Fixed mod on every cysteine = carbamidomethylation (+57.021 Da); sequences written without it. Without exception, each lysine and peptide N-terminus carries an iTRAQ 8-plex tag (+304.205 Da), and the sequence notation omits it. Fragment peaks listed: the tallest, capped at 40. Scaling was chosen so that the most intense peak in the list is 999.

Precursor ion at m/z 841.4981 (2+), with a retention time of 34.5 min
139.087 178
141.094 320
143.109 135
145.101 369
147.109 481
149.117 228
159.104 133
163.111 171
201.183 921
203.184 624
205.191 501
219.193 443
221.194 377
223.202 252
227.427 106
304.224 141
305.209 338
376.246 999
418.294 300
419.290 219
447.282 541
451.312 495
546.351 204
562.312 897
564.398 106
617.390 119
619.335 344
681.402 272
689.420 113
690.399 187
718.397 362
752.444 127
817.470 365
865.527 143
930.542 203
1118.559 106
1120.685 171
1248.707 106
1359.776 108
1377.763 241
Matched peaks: [(451.312, "y1 +K"), (681.402, "y3 +TE"), (752.444, "y4 +A"), (865.527, "y5 +L"), (1120.685, "y8 +GVV"), (376.246, "b1 +A"), (447.282, "b2 +A"), (562.312, "b3 +N[+0.9840]"), (619.335, "b4 +G"), (718.397, "b5 +V"), (817.470, "b6 +V"), (930.542, "b7 +L"), (419.290, "a2"), (305.209, "tag ion")]
ID: AAN[+0.9840]GVVLATEK, probability 0.99
Modifications: deamidation on N3; Formula: C60[13C]14H128N18[15N]2O23; Calculated monoisotopic mass: 1680.9872 Da; Intensity explained: 44%; Bond coverage: 9 of 10; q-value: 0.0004; Protein: Proteasome subunit alpha type (PSMA2, A0A452ECN4); Protein's organism: Capra hircus; Precursor neutral mass: 1680.982 Da

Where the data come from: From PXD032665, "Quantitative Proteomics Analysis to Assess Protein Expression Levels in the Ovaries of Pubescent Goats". The sample was prepared from Capra hircus. Sample details: strain: Anhui white goat; material: ovary; itraq mix: prepubertal and pubertal ovaries. The digestion used trypsin. For these measurements the instrument was Q Exactive HF.